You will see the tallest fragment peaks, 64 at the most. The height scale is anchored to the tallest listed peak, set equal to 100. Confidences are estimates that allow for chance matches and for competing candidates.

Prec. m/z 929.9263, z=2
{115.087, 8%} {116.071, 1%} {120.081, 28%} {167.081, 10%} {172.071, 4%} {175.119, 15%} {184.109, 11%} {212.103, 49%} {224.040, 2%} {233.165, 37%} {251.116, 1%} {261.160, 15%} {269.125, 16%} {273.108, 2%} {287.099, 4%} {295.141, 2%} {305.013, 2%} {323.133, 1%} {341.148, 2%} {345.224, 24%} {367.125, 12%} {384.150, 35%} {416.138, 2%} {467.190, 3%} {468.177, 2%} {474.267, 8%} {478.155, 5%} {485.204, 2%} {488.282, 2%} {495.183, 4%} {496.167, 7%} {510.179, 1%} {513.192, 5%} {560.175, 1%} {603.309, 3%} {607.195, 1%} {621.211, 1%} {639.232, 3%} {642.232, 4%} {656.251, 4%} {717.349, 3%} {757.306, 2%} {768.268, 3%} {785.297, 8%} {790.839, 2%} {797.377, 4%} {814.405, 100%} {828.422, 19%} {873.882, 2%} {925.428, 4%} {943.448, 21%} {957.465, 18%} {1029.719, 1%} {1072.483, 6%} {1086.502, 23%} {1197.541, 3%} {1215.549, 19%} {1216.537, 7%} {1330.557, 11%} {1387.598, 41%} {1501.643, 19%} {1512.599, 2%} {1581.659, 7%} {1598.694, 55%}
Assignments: 175.12 (y1 +R), 345.22 (y3 +GL), 474.27 (y4 +E), 603.31 (y5 +E), 717.35 (y6 +N), 814.41 (y7 +P), 943.45 (y8 +E), 1086.50 (y9 +E(+14.02)), 1215.55 (y10 +E), 1387.60 (y12 +GD), 1501.64 (y13 +N), 1598.69 (y14 +P), 261.16 (b2 +IF), 797.38 (y7-NH3), 1197.54 (y10-H2O), 1581.66 (y14-NH3), 790.84 (y14-H2O^2), 233.17 (a2), 172.07 (internal-NG), 184.11 (internal-PN-CO), 212.10 (internal-PN), 269.13 (internal-PNG), 273.11 (internal-EE(+14.02)), 287.10 (internal-NGD), 323.13 (internal-EPN-H2O), 341.15 (internal-EPN), 384.15 (internal-PNGD), 416.14 (internal-NGDE), 513.19 (internal-PNGDE), 656.25 (internal-PNGDEE(+14.02)), 120.08 (imm F)
Interpretation: IFPNGDEE(+14.02)EPNEEGLR
Certainty: 0.60
Alternative assignments: IFPNGDE(+14.02)EEPNEEGLR (0.20); IFPNGDEEE(+14.02)PNEEGLR (0.10)
The site of the modification is ambiguous.
Source protein: Aryl-phospho-beta-D-glucosidase BglH (bglH, P40740) | Neutral mass: 1857.838 Da

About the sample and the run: The sample derives from Bacillus subtilis subsp. subtilis str. 168. Sample conditions: strain: 168. For digestion, trypsin was used. Instrument: Q Exactive.